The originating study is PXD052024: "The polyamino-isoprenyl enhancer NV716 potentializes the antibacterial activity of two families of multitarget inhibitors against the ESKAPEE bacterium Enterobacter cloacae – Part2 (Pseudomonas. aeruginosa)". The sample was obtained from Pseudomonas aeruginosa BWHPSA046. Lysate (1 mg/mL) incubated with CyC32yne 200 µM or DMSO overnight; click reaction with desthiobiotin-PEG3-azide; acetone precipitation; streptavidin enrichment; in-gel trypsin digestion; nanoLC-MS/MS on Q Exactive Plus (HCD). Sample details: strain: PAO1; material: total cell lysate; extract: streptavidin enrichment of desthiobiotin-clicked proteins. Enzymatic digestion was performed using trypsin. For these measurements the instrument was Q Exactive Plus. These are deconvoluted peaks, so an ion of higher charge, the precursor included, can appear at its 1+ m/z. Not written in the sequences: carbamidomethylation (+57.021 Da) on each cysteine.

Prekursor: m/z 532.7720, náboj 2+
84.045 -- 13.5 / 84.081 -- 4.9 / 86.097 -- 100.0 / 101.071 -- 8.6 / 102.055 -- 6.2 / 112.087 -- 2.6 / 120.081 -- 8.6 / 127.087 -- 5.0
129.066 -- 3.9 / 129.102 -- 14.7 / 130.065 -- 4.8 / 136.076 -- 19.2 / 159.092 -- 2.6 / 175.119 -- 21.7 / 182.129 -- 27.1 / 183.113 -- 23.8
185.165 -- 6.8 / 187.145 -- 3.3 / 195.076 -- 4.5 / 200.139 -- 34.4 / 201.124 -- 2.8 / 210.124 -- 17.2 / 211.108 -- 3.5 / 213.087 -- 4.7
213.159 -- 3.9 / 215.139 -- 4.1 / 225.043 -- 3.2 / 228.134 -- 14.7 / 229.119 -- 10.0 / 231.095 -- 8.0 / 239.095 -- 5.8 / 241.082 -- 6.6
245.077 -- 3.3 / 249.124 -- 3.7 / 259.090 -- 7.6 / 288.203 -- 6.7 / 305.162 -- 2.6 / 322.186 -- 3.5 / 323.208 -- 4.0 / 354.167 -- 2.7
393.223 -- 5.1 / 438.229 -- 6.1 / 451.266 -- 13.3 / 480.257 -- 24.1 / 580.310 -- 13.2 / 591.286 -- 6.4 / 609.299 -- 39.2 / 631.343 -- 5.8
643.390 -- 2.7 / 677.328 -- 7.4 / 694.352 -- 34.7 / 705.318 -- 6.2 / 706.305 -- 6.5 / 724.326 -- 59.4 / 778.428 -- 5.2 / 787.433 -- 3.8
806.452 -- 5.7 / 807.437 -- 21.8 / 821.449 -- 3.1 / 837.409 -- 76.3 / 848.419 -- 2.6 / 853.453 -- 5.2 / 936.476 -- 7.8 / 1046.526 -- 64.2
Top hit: QVLDESAFR - confident
PTMs: none; Chemical formula: C46H73N13O16; Theoretical neutral mass: 1063.5298 Da; Precursor mass error: -0.4 ppm; Intensity explained: 57%; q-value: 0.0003; Protein: Transaldolase (tal, Q9I047); Location: 264-272; Precursor neutral mass: 1063.529 Da; Order not fixed by the main ion series: none
Peak annotations:
84.045 -- 13.5 = imm E-H2O / 84.081 -- 4.9 = ? / 86.097 -- 100.0 = imm L/I / 101.071 -- 8.6 = a1 / 102.055 -- 6.2 = imm E / 112.087 -- 2.6 = imm R-NH3 / 120.081 -- 8.6 = imm F / 127.087 -- 5.0 = ?
129.066 -- 3.9 = ? / 129.102 -- 14.7 = ? / 130.065 -- 4.8 = ? / 136.076 -- 19.2 = ? / 159.092 -- 2.6 = ? / 175.119 -- 21.7 = y1 / 182.129 -- 27.1 = ? / 183.113 -- 23.8 = ?
185.165 -- 6.8 = internal VL-CO / 187.145 -- 3.3 = ? / 195.076 -- 4.5 = ? / 200.139 -- 34.4 = a2 / 201.124 -- 2.8 = internal LD-CO / 210.124 -- 17.2 = b2-H2O / 211.108 -- 3.5 = b2-NH3 / 213.087 -- 4.7 = ?
213.159 -- 3.9 = internal VL / 215.139 -- 4.1 = ? / 225.043 -- 3.2 = ? / 228.134 -- 14.7 = b2 / 229.119 -- 10.0 = internal LD / 231.095 -- 8.0 = ? / 239.095 -- 5.8 = ? / 241.082 -- 6.6 = ?
245.077 -- 3.3 = internal DE / 249.124 -- 3.7 = ? / 259.090 -- 7.6 = ? / 288.203 -- 6.7 = ? / 305.162 -- 2.6 = y2-NH3 / 322.186 -- 3.5 = y2 / 323.208 -- 4.0 = b3-H2O / 354.167 -- 2.7 = ?
393.223 -- 5.1 = y3 / 438.229 -- 6.1 = b4-H2O / 451.266 -- 13.3 = ? / 480.257 -- 24.1 = y4 / 580.310 -- 13.2 = ? / 591.286 -- 6.4 = y5-H2O / 609.299 -- 39.2 = y5 / 631.343 -- 5.8 = ?
643.390 -- 2.7 = ? / 677.328 -- 7.4 = ? / 694.352 -- 34.7 = ? / 705.318 -- 6.2 = ? / 706.305 -- 6.5 = ? / 724.326 -- 59.4 = y6 / 778.428 -- 5.2 = ? / 787.433 -- 3.8 = ?
806.452 -- 5.7 = ? / 807.437 -- 21.8 = ? / 821.449 -- 3.1 = ? / 837.409 -- 76.3 = y7 / 848.419 -- 2.6 = ? / 853.453 -- 5.2 = ? / 936.476 -- 7.8 = y8 / 1046.526 -- 64.2 = ?